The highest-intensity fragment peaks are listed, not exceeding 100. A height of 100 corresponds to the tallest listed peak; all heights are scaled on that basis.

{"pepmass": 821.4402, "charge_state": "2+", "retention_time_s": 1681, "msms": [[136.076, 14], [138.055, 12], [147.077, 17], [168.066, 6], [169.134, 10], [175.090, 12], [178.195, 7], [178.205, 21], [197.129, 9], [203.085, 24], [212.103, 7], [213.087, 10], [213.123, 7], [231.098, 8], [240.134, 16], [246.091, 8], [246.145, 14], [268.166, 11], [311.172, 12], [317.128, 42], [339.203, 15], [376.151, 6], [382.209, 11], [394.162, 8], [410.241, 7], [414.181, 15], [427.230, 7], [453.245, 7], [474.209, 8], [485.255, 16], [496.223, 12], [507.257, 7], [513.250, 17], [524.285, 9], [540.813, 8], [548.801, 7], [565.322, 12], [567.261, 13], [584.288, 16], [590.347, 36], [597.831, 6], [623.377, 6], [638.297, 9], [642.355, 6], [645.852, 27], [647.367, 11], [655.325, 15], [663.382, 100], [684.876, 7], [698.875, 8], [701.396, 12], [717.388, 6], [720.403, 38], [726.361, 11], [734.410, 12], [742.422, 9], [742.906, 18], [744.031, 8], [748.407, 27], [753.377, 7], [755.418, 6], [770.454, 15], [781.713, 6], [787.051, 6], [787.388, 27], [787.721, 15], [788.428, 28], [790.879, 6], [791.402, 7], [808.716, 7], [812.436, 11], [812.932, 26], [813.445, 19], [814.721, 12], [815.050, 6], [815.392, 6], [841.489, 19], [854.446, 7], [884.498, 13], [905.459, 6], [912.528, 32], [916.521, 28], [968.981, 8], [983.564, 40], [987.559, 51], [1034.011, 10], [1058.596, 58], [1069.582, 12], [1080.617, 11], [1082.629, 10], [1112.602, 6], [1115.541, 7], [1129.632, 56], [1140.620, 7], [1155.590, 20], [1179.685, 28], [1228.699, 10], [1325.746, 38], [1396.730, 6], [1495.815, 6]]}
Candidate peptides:
1) AMNPVAAAKSKAGQAVQ [0.99]
Theoretical neutral mass: 1640.8668 Da; Bond coverage: 13 of 16; Neutral mass: 1640.866 Da; Residues the ladder does not order: A1-M2, G13-A15
Interpreted peaks: 147.077 [y1]; 169.134 [internal PV-CO]; 175.090 [a2]; 197.129 [internal PV]; 203.085 [b2]; 212.103 [internal NP]; 246.091 [internal MN]; 246.145 [y2]; 268.166 [internal PVA]; 311.172 [internal NPV]; 317.128 [b3]; 339.203 [internal PVAA]; 382.209 [internal NPVA]; 410.241 [internal PVAAA]; 414.181 [b4]; 427.230 [y4-H2O]; 485.255 [a5]; 496.223 [b5-NH3]; 513.250 [b5]; 565.322 [y12++]; 567.261 [b6-NH3]; 584.288 [b6]; 638.297 [b7-NH3]; 655.325 [b7]; 663.382 [y14++]; 698.875 [b15++]; 701.396 [y7]; 720.403 [y15++]; 726.361 [b8]; 748.407 [b16++]; 788.428 [y8]; 812.436 [p-H2O++]; 812.932 [p-NH3++]; 916.521 [y9]; 987.559 [y10]; 1058.596 [y11]; 1069.582 [b11]; 1112.602 [y12-NH3]; 1129.632 [y12]; 1140.620 [b12]; 1228.699 [y13]; 1325.746 [y14]; 1396.730 [b15]; 1495.815 [b16]

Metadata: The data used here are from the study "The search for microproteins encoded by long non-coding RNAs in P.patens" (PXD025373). Sample origin: Physcomitrium patens. Conditions of this sample: material: gametophore; extract: endogenous peptides. Which protease was used? None; the peptides were measured undigested. Spectra were recorded on Q Exactive HF using HCD fragmentation.